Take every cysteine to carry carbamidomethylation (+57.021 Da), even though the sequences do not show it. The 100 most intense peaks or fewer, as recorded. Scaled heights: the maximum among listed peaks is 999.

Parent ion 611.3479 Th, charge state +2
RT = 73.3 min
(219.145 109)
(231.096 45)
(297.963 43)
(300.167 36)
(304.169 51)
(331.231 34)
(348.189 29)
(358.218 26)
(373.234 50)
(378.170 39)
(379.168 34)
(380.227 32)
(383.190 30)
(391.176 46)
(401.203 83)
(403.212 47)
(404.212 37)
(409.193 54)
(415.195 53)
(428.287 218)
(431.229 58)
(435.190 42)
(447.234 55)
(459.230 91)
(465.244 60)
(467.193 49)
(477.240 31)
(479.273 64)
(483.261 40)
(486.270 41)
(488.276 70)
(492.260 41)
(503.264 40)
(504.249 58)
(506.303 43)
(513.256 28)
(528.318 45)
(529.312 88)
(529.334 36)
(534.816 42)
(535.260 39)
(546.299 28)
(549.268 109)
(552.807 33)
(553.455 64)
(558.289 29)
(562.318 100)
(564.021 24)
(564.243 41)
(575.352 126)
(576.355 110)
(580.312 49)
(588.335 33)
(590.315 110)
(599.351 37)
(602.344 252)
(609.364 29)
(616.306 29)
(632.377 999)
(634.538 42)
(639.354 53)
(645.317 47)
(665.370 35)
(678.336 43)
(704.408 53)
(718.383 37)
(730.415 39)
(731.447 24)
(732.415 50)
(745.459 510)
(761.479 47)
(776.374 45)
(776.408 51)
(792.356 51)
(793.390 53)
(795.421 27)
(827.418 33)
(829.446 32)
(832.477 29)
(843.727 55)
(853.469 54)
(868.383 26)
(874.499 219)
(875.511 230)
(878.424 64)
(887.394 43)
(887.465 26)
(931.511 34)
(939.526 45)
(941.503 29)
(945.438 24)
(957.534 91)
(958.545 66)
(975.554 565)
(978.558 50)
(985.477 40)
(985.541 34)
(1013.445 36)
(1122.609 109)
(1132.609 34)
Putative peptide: LFSEIGMRIR, probability 65% or anything else, probability 35%
Annotation:
- 348.19: b3
- 373.23: y6^2+
- 459.23: b4-18
- 477.24: b4
- 546.30: y9-17^2+
- 575.35: y4
- 590.32: b5
- 602.34: precursor-18^2+
- 632.38: y5
- 745.46: y6
- 874.50: y7

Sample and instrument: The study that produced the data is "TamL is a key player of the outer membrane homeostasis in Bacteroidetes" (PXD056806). The specimen is from Flavobacterium johnsoniae. Recorded for this sample: medium: CYE medium. Proteins were cut into peptides with trypsin. Instrument = timsTOF Pro.